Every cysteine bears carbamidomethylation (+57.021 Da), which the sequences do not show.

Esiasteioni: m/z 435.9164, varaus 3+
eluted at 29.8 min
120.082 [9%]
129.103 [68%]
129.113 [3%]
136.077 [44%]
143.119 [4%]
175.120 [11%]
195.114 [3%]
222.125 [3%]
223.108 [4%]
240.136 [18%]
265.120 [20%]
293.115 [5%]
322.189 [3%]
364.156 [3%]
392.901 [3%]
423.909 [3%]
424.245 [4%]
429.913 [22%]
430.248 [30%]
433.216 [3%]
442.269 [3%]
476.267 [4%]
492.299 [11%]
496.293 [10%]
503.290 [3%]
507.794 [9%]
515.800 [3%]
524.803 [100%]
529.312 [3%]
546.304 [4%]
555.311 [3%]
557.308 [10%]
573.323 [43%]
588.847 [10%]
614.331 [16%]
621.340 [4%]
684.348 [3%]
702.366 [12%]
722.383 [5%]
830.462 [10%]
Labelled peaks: {"175.12": "y1", "322.19": "y2", "492.30": "y4", "621.34": "y5", "722.38": "y6", "496.29": "y8 2+", "524.80": "y9 2+", "588.85": "y10 2+", "392.90": "y10 3+", "515.80": "y9-H2O 2+", "240.14": "b2-H2O", "557.31": "b10-H2O 2+", "429.91": "precursor-H2O 3+", "430.25": "precursor-NH3 3+", "120.08": "imm. F"}
Candidate: EKGLRTEGLFR
Est. probability: 99%
Modifications: none
Formula: C57H96N18O17
Matched intensity: 47%
Bonds covered: 8 of 10
From protein: Rho GTPase-activating protein 8 (ARHGAP8, P85298)
Position in protein: 253-263
Observed mass: 1304.727 Da

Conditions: The sample originates from Homo sapiens. Protease: trypsin. Spectra were acquired by HCD fragmentation.